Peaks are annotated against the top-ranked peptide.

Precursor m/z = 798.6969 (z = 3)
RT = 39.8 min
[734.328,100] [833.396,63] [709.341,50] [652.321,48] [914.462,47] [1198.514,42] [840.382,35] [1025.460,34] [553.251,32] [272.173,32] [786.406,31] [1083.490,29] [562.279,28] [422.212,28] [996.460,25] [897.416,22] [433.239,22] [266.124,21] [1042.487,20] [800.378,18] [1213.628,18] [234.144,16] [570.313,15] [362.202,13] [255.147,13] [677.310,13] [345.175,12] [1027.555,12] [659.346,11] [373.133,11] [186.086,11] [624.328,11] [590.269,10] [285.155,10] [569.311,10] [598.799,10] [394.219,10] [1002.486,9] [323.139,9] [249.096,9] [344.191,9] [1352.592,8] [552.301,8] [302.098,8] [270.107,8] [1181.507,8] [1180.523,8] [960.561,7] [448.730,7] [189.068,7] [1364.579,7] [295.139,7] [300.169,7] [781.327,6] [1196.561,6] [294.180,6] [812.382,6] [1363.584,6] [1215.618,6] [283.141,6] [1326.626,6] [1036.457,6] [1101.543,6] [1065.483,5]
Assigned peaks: y2 = 234.144, y3 = 362.202, y4 = 433.239, y5 = 562.279, y6 = 677.310, y7 = 734.328, y8 = 833.396, y9 = 996.460, y10 = 1083.490, y11 = 1198.514, b2 = 266.124, b4 = 422.212, b5 = 553.251, b6 = 652.321, b7 = 709.341, b8 = 840.382, b10 = 1025.460, b11 = 1196.561, y3-H2O = 344.191, y3-NH3 = 345.175, y10-H2O = 1065.483, y12-NH3 = 1352.592, b2-NH3 = 249.096, b11-NH3++ = 590.269, a4 = 394.219, a6 = 624.328, a8 = 812.382, int. QG = 186.086, int. GM = 189.068, int. QGV = 285.155, int. GDE = 302.098, int. GDEA = 373.133
Interpretation: HQGVMVGMGQK[Carbamyl]DSYVGDEAQSK
Conf.: 90%
Mods: carbamylation on K11
Precursor error: -2.1 ppm
Bonds covered: 17 of 21
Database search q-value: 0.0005
Neutral mass: 2393.069 Da

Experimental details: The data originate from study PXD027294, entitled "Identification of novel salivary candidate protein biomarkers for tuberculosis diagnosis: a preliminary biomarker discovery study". This sample is of Homo sapiens origin. Experimental condition: material: saliva. Protease for the digest: trypsin. The fragmentation method was HCD, and the measurements were made on Q Exactive.